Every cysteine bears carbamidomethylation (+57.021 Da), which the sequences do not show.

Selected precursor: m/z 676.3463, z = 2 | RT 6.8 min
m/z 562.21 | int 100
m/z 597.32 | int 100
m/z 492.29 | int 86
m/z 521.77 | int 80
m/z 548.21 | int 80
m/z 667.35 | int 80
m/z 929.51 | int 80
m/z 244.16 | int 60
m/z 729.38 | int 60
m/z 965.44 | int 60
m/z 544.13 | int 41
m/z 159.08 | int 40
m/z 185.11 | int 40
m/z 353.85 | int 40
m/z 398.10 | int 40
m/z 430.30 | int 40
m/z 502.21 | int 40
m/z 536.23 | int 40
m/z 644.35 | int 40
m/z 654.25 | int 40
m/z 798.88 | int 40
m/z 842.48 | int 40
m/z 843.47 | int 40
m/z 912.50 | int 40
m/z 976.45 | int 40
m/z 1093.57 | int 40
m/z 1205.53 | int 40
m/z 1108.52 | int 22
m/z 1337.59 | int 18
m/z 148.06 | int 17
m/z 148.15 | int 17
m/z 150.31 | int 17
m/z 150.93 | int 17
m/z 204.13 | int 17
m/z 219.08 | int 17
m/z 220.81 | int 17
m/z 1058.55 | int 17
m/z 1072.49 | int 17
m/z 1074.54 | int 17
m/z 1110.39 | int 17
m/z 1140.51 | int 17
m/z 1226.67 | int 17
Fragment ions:
b2: 159.08
y2: 244.16
y10++: 597.32
prec-H2O++: 667.35
y6: 729.38
y7: 842.48
y8-NH3: 912.50
y8: 929.51
y9-H2O: 1074.54
b10: 1108.52
Call: SATYSLNEKNPK (90%)
Precursor mass error: +0.1 ppm
Bond coverage: 5 of 11
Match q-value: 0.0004
Measured neutral mass: 1350.678 Da

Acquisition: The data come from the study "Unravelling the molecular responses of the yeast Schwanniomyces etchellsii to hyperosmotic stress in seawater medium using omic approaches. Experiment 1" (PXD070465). Recorded for this sample: organism: Schwanniomyces etchellsii; strain: CECT 11406; material: yeast cells. Protease: trypsin. Recorded on TripleTOF 6600+.